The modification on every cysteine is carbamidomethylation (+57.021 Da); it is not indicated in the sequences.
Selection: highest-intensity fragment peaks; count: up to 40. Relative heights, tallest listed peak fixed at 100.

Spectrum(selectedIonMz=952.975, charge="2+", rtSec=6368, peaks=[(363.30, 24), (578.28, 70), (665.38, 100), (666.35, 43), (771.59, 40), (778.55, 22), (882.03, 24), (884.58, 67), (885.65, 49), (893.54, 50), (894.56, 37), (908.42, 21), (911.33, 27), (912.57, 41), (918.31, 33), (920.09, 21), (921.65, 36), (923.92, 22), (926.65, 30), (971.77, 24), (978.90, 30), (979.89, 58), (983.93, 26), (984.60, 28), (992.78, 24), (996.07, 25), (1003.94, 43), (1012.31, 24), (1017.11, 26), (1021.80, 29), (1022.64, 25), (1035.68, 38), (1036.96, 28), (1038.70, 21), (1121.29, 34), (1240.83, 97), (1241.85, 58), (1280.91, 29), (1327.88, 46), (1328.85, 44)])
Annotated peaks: 363.30 = y3 | 578.28 = y5 | 665.38 = y6 | 666.35 = y6 iso1 | 771.59 = b7 | 778.55 = y7 | 882.03 = y16(2+) | 884.58 = b8 | 885.65 = b8 iso1 | 893.54 = y8 | 894.56 = y8 iso1 | 984.60 = a9 | 1021.80 = y9 | 1240.83 = b11 | 1241.85 = b11 iso1 | 1327.88 = b12 | 1328.85 = b12 iso1
First choice: [Carbamyl]-VVSLEAELQDISSQESK 0.90
PTMs: carbamylation on the N-terminus
Chemical formula: C79H133N21O33
Calculated monoisotopic mass: 1903.9375 Da
Explained intensity: 55%
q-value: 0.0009
Protein match: Unconventional myosin-XVIIIa (MYO18A, Q92614)
Order not fixed by the main ion series: V2-E7, S13-Q14, E15-K17

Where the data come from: The sample comes from Homo sapiens. Experimental condition: strain: 38HK (HPV38 E6/E7-transformed keratinocytes); material: nuclear protein extract; extract: tandem affinity purification (IgG then calmodulin). Digest: trypsin. MS/MS on LTQ Orbitrap Elite, fragmentation by CID. Expect fragment mass errors of up to 0.5 m/z.